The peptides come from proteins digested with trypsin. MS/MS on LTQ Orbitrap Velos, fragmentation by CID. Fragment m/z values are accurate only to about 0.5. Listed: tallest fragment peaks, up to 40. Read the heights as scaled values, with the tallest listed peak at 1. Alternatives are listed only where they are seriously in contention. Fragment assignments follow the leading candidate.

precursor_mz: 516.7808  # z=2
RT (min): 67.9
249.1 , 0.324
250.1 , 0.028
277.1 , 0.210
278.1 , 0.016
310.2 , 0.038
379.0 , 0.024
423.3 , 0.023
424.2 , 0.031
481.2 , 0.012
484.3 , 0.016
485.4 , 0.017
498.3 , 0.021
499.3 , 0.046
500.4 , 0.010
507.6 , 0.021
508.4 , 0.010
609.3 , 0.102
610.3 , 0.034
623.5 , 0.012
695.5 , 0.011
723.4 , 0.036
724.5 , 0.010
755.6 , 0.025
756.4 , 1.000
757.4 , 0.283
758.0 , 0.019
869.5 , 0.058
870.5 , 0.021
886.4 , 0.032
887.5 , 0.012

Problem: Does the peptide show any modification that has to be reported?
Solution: No.

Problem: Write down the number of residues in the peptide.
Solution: The peptide is 7 residues long.

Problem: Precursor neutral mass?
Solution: 1031.547 Da, where the mass equals 2 times (m/z − 1.00728).

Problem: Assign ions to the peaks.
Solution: 249.1 [a2] | 277.1 [b2] | 310.2 [y2] | 379.0 [y5++] | 423.3 [y3] | 424.2 [b3] | 609.3 [y4] | 610.3 [b4] | 723.4 [b5] | 724.5 [b5 isotope] | 756.4 [y5] | 757.4 [y5 isotope] | 869.5 [y6] | 870.5 [y6 isotope] | 886.4 [b6] | 887.5 [b6 isotope]

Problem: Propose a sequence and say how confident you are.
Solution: YLFWLYK, 99%

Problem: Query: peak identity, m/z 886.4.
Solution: The signal at m/z 886.4 corresponds to b6, namely the first 6 residues (YLFWLY), charge 1+.

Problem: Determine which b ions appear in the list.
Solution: b2, b3, b4, b5 and b6.

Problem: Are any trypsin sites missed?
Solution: No missed cleavages.